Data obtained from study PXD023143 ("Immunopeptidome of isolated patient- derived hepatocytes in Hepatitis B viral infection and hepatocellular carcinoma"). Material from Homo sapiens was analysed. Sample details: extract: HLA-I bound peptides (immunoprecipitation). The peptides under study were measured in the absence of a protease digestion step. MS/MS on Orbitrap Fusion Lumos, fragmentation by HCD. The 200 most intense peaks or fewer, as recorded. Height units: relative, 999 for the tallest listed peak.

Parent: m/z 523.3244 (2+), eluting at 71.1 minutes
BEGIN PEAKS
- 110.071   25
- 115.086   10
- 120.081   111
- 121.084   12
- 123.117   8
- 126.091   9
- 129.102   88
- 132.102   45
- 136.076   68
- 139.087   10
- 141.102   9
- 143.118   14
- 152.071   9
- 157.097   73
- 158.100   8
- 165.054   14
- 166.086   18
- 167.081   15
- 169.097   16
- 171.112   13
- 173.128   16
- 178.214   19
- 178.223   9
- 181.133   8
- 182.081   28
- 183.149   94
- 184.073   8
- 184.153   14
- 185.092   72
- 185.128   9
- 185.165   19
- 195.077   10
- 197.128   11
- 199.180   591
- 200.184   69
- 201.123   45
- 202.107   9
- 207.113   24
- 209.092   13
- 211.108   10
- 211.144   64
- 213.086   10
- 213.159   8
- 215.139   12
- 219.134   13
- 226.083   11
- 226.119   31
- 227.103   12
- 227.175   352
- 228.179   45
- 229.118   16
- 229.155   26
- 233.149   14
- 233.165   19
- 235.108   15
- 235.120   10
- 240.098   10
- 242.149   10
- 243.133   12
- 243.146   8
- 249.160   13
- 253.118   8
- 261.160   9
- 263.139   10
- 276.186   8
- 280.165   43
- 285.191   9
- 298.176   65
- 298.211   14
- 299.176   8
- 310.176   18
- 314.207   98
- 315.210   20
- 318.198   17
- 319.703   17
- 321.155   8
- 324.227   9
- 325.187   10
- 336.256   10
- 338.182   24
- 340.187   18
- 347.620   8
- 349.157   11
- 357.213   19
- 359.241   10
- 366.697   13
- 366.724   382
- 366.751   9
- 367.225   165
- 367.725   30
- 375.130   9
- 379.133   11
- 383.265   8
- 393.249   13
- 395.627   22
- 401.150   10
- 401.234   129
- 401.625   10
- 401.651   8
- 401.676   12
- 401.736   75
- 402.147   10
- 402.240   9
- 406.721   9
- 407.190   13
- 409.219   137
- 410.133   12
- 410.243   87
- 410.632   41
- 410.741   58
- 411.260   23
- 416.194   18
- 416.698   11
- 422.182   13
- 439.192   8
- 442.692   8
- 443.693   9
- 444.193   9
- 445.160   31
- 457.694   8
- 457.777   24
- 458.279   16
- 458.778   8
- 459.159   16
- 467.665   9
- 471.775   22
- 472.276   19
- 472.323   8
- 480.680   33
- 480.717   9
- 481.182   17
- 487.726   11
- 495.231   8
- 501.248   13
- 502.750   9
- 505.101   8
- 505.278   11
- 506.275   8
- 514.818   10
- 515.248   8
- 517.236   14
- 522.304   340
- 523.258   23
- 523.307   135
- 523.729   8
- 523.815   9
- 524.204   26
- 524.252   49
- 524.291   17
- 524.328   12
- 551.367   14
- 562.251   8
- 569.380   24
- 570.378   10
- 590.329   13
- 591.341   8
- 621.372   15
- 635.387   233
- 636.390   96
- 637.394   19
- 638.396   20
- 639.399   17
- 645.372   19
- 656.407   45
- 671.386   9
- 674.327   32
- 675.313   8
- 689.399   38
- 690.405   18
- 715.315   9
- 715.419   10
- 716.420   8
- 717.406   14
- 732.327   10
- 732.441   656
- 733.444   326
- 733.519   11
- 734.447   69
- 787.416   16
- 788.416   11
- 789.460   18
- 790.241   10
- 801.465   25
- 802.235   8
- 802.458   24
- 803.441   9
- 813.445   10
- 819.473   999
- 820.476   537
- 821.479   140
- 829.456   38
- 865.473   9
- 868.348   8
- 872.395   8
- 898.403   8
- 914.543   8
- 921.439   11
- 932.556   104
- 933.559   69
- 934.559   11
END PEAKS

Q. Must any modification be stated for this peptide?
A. No.

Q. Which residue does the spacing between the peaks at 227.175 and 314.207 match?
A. Taking the difference yields 87.032, in agreement with serine (S), residue mass 87.032.

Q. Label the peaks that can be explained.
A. 182.081: y1 +Y | 338.182: y2 +R | 409.219: y3 +A | 635.387: y5 +IL | 318.198: y5^2 | 732.441: y6 +P | 366.724: y6^2 | 819.473: y7 +S | 410.243: y7^2 | 932.556: y8 +L | 227.175: b2 +LL | 314.207: b3 +S | 411.260: b4 +P | 321.155: y2-NH3 | 505.278: y4-NH3 | 715.419: y6-NH3 | 801.465: y7-H2O | 401.234: y7-H2O^2 | 914.543: y8-H2O | 457.777: y8-H2O^2 | 393.249: b4-H2O | 199.180: a2 | 383.265: a4 | 157.097: internal-SP-CO | 167.081: internal-SP-H2O | 173.128: internal-LS-CO | 183.149: internal-PI-CO | 185.092: internal-SP | 185.128: internal-LA | 201.123: internal-LS | 211.144: internal-PI | 280.165: internal-LSP-H2O | 298.176: internal-LSP | 298.211: internal-ILA | 324.227: internal-PIL | 551.367: internal-PILAR | 136.076: Y immonium | 158.100: internal-SP-CO+i | 184.153: internal-PI-CO+i | 200.184: a2+i | 228.179: b2+i | 315.210: b3+i | 367.225: y6^2+i | 367.725: y6^2+2i | 410.741: y7^2+i | 458.279: y8-H2O^2+i | 458.778: y8-H2O^2+2i | 636.390: y5+i | 637.394: y5+2i | 716.420: y6-NH3+i | 733.444: y6+i | 734.447: y6+2i | 820.476: y7+i | 821.479: y7+2i | 933.559: y8+i | 934.559: y8+2i

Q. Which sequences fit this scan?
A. LLSPILARY
Estimated confidence: almost certain

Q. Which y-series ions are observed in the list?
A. y1, y2, y3, y5, y6, y7 and y8.

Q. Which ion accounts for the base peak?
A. You are looking at y7 at m/z 819.473, which corresponds to the last 7 residues (SPILARY), charge 1+.